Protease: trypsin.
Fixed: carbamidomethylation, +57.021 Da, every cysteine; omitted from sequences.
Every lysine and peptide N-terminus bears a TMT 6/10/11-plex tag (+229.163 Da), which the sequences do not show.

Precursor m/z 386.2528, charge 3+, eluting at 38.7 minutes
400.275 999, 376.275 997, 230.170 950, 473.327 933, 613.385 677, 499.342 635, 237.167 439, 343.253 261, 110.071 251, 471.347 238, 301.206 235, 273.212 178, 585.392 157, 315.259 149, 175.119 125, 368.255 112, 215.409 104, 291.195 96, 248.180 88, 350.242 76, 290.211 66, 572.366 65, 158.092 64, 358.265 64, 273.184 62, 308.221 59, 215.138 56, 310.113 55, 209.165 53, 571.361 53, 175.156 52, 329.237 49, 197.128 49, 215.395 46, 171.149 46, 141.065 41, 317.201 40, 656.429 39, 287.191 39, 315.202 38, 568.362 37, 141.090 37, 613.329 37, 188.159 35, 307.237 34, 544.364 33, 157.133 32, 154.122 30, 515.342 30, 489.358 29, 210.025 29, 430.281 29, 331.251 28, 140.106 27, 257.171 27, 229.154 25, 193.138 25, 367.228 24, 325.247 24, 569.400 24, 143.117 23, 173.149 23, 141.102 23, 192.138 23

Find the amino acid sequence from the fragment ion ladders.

Precursor: m/z 386.2528; charge: 3+; neutral mass: 1155.737 Da.

From the C-terminus, the y series, with water plus one proton (19.018) as its origin:
y1 376.275: +357.257 = K(+229.16)
y2 473.327: +97.052 = P
y3 544.364: +71.037 = A
What is left from the last y ion to MH+: 612.38 = an open gap

The b ladder begins at 1.007 (a proton) and is read from the N-terminus:
b1 343.253: +342.246 = L/I with the terminal +229.16
b2 400.275: +57.022 = G
b3 499.342: +99.067 = V
b4 613.385: +114.043 = N
MH+ minus water minus the last b ion: 525.35 = an open gap

Spectrum assigned to IGVNAPK (calc. 1155.738 Da). The masses do not tell L from I, so that choice is not read from the ladders.

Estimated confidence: strong
Peak assignments: 376.275 (y(1) +K) | 473.327 (y(2) +P) | 237.167 (y(2)^2) | 544.364 (y(3) +A) | 343.253 (b(1) +I) | 400.275 (b(2) +G) | 499.342 (b(3) +V) | 613.385 (b(4) +N) | 358.265 (y(1)-H2O) | 315.259 (a(1)) | 471.347 (a(3)) | 585.392 (a(4)) | 230.170 (intact tag)